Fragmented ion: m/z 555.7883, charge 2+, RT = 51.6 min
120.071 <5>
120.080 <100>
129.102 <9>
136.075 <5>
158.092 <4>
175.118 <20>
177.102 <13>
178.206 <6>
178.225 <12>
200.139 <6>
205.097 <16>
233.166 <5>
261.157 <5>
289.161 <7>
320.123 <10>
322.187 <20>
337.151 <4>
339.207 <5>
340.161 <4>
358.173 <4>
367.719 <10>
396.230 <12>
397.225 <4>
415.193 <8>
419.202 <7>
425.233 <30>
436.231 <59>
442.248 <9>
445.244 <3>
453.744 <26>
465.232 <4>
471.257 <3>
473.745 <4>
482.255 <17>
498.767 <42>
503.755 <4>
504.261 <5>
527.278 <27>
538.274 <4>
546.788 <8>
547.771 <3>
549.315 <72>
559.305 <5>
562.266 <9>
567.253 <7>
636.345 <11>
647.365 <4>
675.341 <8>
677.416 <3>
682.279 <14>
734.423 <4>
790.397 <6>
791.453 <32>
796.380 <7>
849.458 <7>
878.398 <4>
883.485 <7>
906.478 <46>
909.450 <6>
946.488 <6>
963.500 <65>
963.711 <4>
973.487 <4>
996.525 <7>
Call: FGDK(+114.04)LNFR [secure, 99%]
Modifications: a diglycine remnant of ubiquitin on K4 | Chemical formula: C50H75N15O14 | Monoisotopic mass: 1109.5618 Da | Precursor mass error: +0.2 ppm | Bond coverage: 7 of 7 | Species: Homo sapiens
Peak labels:
120.071 <5> "?"
120.080 <100> "imm(F)"
129.102 <9> "?"
136.075 <5> "?"
158.092 <4> "y1-NH3"
175.118 <20> "y1"
177.102 <13> "a2"
178.206 <6> "?"
178.225 <12> "?"
200.139 <6> "?"
205.097 <16> "b2"
233.166 <5> "?"
261.157 <5> "?"
289.161 <7> "?"
320.123 <10> "b3"
322.187 <20> "y2"
337.151 <4> "?"
339.207 <5> "?"
340.161 <4> "?"
358.173 <4> "internal-DK(+114.04)"
367.719 <10> "?"
396.230 <12> "y5++"
397.225 <4> "?"
415.193 <8> "internal-GDK(+114.04)"
419.202 <7> "y3-NH3"
425.233 <30> "?"
436.231 <59> "y3"
442.248 <9> "?"
445.244 <3> "?"
453.744 <26> "y6++"
465.232 <4> "?"
471.257 <3> "internal-DK(+114.04)L"
473.745 <4> "y7-NH3++"
482.255 <17> "y7++"
498.767 <42> "?"
503.755 <4> "?"
504.261 <5> "?"
527.278 <27> "?"
538.274 <4> "?"
546.788 <8> "precursor-H2O++"
547.771 <3> "?"
549.315 <72> "y4"
559.305 <5> "?"
562.266 <9> "b4"
567.253 <7> "?"
636.345 <11> "?"
647.365 <4> "?"
675.341 <8> "b5"
677.416 <3> "?"
682.279 <14> "?"
734.423 <4> "?"
790.397 <6> "?"
791.453 <32> "y5"
796.380 <7> "?"
849.458 <7> "?"
878.398 <4> "?"
883.485 <7> "?"
906.478 <46> "y6"
909.450 <6> "?"
946.488 <6> "?"
963.500 <65> "y7"
963.711 <4> "?"
973.487 <4> "?"
996.525 <7> "?"

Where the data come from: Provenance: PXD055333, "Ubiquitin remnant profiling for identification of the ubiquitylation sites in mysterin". Organism of origin: Homo sapiens. Experimental condition: strain: HEK293T; material: cells; genotype: mysterin RING finger and ATPase mutant (H4014N/K2426A/K2775A) overexpression; extract: K-ε-GG ubiquitin remnant peptide enrichment. Digestion enzyme: trypsin. Spectra were recorded on Orbitrap Fusion Lumos using HCD fragmentation.